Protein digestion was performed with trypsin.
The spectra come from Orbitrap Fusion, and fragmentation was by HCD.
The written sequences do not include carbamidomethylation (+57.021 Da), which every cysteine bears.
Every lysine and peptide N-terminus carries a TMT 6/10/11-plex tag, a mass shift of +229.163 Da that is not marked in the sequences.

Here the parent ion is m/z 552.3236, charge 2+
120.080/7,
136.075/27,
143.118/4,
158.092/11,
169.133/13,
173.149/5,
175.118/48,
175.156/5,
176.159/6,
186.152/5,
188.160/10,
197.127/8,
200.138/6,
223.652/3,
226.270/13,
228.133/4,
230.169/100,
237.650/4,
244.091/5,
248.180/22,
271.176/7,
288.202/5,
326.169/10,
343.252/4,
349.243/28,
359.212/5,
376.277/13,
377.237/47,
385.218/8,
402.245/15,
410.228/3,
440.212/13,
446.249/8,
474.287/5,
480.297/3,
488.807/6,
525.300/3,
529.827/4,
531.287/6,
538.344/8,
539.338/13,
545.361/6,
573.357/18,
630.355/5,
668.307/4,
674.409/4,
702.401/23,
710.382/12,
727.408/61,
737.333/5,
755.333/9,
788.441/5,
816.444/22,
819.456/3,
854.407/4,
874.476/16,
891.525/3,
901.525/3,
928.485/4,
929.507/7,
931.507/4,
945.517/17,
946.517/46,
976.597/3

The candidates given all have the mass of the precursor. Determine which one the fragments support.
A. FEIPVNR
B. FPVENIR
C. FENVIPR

Chosen: B (FPVENIR).

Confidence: 99%
Fragment matches: {"120.080": "imm. F", "158.092": "y1-17", "169.133": "internal PV-28", "175.118": "y1", "197.127": "internal PV", "200.138": "internal NI-28", "228.133": "internal NI", "230.169": "cleaved tag", "244.091": "internal EN", "271.176": "y2-17", "288.202": "y2", "326.169": "internal PVE", "349.243": "a1", "377.237": "b1", "385.218": "y3-17", "402.245": "y3", "440.212": "internal PVEN", "474.287": "b2", "531.287": "y4", "545.361": "a3", "573.357": "b3", "630.355": "y5", "674.409": "a4", "702.401": "b4", "710.382": "y6-17", "727.408": "y6", "816.444": "b5"}